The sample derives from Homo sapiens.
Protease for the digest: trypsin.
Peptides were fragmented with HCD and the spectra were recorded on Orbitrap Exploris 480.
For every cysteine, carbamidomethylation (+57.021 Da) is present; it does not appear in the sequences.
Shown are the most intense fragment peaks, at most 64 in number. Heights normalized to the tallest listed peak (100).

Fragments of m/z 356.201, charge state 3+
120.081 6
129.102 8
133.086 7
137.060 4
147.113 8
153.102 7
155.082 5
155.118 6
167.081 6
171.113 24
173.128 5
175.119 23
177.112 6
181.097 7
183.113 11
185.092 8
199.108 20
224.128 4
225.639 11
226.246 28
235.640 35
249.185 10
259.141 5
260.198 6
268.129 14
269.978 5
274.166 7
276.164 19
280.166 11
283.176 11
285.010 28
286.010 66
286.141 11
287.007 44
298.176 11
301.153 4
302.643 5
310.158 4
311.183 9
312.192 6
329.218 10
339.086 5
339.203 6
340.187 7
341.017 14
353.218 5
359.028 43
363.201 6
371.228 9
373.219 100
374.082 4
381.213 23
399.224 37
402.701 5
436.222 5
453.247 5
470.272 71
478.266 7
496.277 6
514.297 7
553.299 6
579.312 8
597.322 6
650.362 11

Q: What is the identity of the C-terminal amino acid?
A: Arginine, R.

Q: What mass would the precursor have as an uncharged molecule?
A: The m/z less the proton mass (1.00728), all multiplied by 3, is 1065.581 Da.

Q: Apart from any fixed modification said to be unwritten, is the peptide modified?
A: Modifications to report: none.

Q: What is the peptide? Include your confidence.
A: TPSLPTPPTR (0.99)

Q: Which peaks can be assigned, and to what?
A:
m/z 175.119: y1+
m/z 276.164: y2+
m/z 373.219: y3+
m/z 470.272: y4+
m/z 235.640: y4++
m/z 199.108: b2+
m/z 286.141: b3+
m/z 399.224: b4+
m/z 496.277: b5+
m/z 597.322: b6+
m/z 259.141: y2-NH3+
m/z 453.247: y4-NH3+
m/z 650.362: y6-H2O+
m/z 181.097: b2-H2O+
m/z 268.129: b3-H2O+
m/z 381.213: b4-H2O+
m/z 478.266: b5-H2O+
m/z 579.312: b6-H2O+
m/z 171.113: a2+
m/z 371.228: a4+
m/z 167.081: int. PS-H2O
m/z 185.092: int. PS
m/z 280.166: int. PSL-H2O
m/z 298.176: int. PSL
m/z 312.192: int. LPT

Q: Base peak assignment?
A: The m/z 373.219 peak is y3+, meaning the last 3 residues (PTR), charge 1+.

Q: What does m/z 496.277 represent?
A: m/z 496.277 = b5+; the first 5 residues (TPSLP), charge 1+.